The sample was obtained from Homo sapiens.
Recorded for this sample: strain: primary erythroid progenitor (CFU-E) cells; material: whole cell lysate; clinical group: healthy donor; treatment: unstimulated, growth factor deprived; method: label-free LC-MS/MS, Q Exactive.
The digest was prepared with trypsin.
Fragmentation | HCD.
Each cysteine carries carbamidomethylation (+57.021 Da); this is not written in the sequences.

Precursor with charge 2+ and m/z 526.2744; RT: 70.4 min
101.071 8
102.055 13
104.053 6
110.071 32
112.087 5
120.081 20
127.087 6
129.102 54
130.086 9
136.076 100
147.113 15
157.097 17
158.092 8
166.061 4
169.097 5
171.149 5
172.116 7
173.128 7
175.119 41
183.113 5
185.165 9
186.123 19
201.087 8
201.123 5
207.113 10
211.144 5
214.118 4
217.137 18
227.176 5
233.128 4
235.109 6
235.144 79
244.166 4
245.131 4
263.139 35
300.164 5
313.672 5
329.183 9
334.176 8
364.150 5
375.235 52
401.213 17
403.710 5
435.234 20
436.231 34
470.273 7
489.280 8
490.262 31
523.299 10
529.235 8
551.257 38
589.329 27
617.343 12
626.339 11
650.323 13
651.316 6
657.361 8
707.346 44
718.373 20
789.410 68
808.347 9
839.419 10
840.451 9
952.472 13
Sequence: VYAEVN[Deamidated]SLR (almost certain)
Elemental formula: C46H74N12O16; Precursor error: -0.3 ppm; Share of listed intensity explained: 50%; Backbone bonds with an ion: 7 of 8; Measured neutral mass: 1050.534 Da; Order taken from the database: S7-L8
Explained peaks:
175.12	y1
375.24	y3
490.26	y4
589.33	y5
718.37	y6
789.41	y7
952.47	y8
263.14	b2
334.18	b3
158.09	y1-NH3
245.13	b2-H2O
235.14	a2
173.13	int SL-CO
183.11	int SL-H2O
201.09	int AE
201.12	int SL
207.11	int YA-CO
235.11	int YA
364.15	int YAE
102.06	imm E
112.09	imm R-NH3
136.08	imm Y